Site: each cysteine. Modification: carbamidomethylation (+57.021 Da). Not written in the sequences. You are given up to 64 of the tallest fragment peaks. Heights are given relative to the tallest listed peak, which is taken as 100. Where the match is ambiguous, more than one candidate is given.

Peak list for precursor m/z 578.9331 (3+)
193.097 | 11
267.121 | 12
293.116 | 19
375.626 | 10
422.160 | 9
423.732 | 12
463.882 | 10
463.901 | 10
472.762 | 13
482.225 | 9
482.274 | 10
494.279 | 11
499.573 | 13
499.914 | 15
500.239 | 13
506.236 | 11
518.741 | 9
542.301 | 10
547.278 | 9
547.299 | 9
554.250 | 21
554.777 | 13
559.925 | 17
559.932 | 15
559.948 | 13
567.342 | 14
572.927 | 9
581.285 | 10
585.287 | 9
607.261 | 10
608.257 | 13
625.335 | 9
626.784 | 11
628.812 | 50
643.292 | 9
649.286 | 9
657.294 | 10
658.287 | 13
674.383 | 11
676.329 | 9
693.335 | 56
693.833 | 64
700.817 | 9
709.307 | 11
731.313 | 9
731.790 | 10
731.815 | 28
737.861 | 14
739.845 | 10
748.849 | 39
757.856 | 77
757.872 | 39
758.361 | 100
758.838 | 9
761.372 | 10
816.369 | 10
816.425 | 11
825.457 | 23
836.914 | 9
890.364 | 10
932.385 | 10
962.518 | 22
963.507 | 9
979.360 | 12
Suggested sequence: GYEEYMHSLGHQVGK, confident, 99%
Monoisotopic mass: 1733.7832 Da; Error: -3.3 ppm; Matched intensity: 46%; Cleavages seen: 8 of 14
Peak assignments: {"625.335": "y6", "825.457": "y8", "962.518": "y9", "547.278": "y10++", "628.812": "y11++", "693.335": "y12++", "757.856": "y13++", "559.925": "y14+++", "472.762": "y9-H2O++", "748.849": "y13-H2O++", "979.360": "b8-H2O", "193.097": "a2", "572.927": "precursor-H2O+++", "693.833": "y12++ iso1", "758.361": "y13++ iso1"}

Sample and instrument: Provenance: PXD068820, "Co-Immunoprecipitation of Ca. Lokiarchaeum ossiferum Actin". organism=Candidatus Lokiarchaeum ossiferum. Sample details: material: formaldehyde-crosslinked cell lysate; treatment: anti-Lokiactin antibody pull-down; extract: immunoprecipitation, on-bead digest. Digestion enzyme: trypsin. MS/MS acquired on timsTOF HT.